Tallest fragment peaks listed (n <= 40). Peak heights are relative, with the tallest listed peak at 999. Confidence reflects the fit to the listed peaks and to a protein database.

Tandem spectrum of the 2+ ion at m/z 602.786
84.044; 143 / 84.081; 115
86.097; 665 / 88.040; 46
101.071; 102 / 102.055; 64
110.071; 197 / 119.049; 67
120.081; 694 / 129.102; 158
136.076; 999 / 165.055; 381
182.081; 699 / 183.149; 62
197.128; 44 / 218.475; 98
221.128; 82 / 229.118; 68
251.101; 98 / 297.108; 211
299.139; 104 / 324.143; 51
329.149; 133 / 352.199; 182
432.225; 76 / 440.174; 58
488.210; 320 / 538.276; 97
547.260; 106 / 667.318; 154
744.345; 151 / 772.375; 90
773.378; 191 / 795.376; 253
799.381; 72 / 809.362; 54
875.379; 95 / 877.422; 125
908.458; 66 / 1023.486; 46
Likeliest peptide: LTHWEQLDY
Certainty: 99%
Modified residues: none
Formula: C56H77N13O17
Intensity explained: 55%
Protein: ORM1-like protein 1 (ORMDL1, Q9P0S3)
Protein positions: 83-91
Organism: Homo sapiens
Order not shown by the fragments: L1-H3
Identified fragments:
182.081  y1
297.108  y2
352.199  b3
538.276  b4
667.318  b5
795.376  b6
908.458  b7
1023.486  b8
197.128  b2-H2O
229.118  int(LD)
324.143  int(HW)
84.044  immonium E-H2O
86.097  immonium L/I
88.040  immonium D
101.071  immonium Q
102.055  immonium E
110.071  immonium H
136.076  immonium Y

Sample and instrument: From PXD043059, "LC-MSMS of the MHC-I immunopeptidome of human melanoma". The biological material was derived from Homo sapiens. Sample conditions: extract: MHC class I immunoprecipitated peptides. Digestion protocol: none (no protease). Acquisition was done on orbitrap.